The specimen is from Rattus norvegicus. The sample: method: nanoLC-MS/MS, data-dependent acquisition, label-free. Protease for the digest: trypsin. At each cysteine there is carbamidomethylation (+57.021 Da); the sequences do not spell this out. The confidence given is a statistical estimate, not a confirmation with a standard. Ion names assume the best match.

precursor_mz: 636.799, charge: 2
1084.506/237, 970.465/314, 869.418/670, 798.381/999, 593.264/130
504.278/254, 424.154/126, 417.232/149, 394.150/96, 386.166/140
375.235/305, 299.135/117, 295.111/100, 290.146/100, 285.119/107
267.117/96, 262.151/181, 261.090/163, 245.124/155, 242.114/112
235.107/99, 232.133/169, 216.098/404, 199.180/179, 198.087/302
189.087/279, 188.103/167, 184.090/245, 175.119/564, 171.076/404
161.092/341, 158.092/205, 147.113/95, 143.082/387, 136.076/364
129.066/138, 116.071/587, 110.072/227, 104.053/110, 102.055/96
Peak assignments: 102.055 -> Imm-E; 104.053 -> Imm-M; 136.076 -> Imm-Y; 158.092 -> y1-NH3; 161.092 -> a2; 171.076 -> b2-H2O; 175.119 -> y1; 188.103 -> int TN-CO; 189.087 -> b2; 198.087 -> int TN-H2O; 216.098 -> int TN; 235.107 -> int AY; 245.124 -> y2-NH3; 261.090 -> int ME; 262.151 -> y2; 267.117 -> int YM-CO; 285.119 -> b3-H2O; 295.111 -> int YM; 375.235 -> y3; 386.166 -> b4-H2O; 424.154 -> int YME; 504.278 -> y4; 798.381 -> y6; 869.418 -> y7; 970.465 -> y8; 1084.506 -> y9
Candidate: STNTAYMELSR - near certain, 99%
Elemental formula: C52H85N15O20S | Monoisotopic mass: 1271.5816 Da | Cleavages seen: 8 of 10 | Protein match: Ig-like domain-containing protein (A0ABK0LGP7) | Position in protein: 75-85